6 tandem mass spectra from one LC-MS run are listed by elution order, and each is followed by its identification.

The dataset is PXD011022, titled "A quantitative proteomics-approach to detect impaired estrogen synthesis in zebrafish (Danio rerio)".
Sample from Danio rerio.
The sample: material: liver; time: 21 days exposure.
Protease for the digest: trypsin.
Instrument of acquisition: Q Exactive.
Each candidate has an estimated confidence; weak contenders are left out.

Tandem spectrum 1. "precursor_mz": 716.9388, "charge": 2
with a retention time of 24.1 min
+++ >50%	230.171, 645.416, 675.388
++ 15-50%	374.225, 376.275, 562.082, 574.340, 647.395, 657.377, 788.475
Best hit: [TMT6plex]-GSLSTLPATK[TMT6plex], 0.99
Formula: C58[13C]8H115N13[15N]2O19; Calculated mass: 1431.8703 Da; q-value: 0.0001; Protein: Acetyl-CoA acetyltransferase, mitochondrial (acat1, Q6AZA0)
Assignments:
376.275: y1
645.416: y4
374.225: b2
574.340: b4
675.388: b5
788.475: b6
657.377: b5-H2O
647.395: a5
230.171: cleaved tag

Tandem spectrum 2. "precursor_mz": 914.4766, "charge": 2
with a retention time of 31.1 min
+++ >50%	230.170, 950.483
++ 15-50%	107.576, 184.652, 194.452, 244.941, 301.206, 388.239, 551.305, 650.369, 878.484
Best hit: [TMT6plex]-ASYVIDGEEC[Carbamidomethyl]VK[TMT6plex], 0.90
Formula: C74[13C]8H132N16[15N]2O26S; Calculated mass: 1826.9490 Da; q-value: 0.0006
Assignments:
950.483: y6
301.206: b1
388.239: b2
551.305: b3
650.369: b4
878.484: b6
230.170: cleaved tag

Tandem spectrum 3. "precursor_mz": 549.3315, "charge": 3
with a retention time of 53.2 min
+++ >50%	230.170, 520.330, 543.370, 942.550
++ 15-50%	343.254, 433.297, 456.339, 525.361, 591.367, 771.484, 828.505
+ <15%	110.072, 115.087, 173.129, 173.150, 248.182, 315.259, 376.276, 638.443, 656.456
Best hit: [TMT6plex]-IISIDGNLASGK[TMT6plex], 0.99
Formula: C67[13C]8H130N16[15N]2O22; Calculated mass: 1644.9816 Da; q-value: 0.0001; Protein: NADH dehydrogenase [ubiquinone] 1 alpha subcomplex subunit 10, mitochondrial (ndufa10, Q6PBM0)
Assignments:
376.276: y1
433.297: y2
520.330: y3
591.367: y4
343.254: b1
456.339: b2
543.370: b3
656.456: b4
771.484: b5
828.505: b6
942.550: b7
525.361: b3-H2O
638.443: b4-H2O
315.259: a1
230.170: cleaved tag

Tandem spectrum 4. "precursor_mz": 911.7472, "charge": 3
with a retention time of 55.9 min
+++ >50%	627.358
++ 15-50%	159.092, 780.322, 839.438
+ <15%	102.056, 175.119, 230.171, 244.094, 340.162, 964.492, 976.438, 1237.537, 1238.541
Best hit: [TMT6plex]-MSC[Carbamidomethyl]GDLTENWNEVEPDPNQLR, 0.90
Formula: C111[13C]4H178N31[15N]O41S2; Calculated mass: 2732.2373 Da; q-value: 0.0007; Protein: Homogentisate 1,2-dioxygenase (hgd, Q6P2V4)
Assignments:
175.119: y1
627.358: y5
839.438: y7
780.322: b5
1237.537: b9
976.438: b7-H2O
244.094: internal-EN
340.162: internal-PNQ
102.056: immonium E
159.092: immonium W
230.171: cleaved tag

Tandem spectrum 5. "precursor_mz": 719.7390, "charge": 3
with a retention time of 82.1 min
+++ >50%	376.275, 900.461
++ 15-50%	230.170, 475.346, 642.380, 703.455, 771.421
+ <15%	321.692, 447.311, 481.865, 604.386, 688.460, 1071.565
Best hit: [TMT6plex]-NINAEEVAVGDLVEVK[TMT6plex], 0.90
Formula: C89[13C]8H163N21[15N]2O31; Calculated mass: 2156.2094 Da; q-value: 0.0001; Protein: Sodium/potassium-transporting ATPase subunit alpha (atp1a1a.1, Q9DGL6)
Assignments:
376.275: y1
475.346: y2
604.386: y3
703.455: y4
642.380: b4
771.421: b5
900.461: b6
230.170: cleaved tag

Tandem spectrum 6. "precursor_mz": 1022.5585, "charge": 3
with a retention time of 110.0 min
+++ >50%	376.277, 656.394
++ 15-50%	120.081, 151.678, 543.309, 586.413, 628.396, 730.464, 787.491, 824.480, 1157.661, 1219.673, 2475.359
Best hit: [TMT6plex]-AGGAGIPAFFTPTGYGTLIQEGGSPIK[TMT6plex], 0.90
Formula: C136[13C]8H223N31[15N]2O40; Calculated mass: 3064.6639 Da; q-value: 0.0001
Assignments:
376.277: y1
586.413: y3
730.464: y5
787.491: y6
1157.661: y9
543.309: b5
656.394: b6
824.480: b8
1219.673: b11
628.396: a6
120.081: immonium F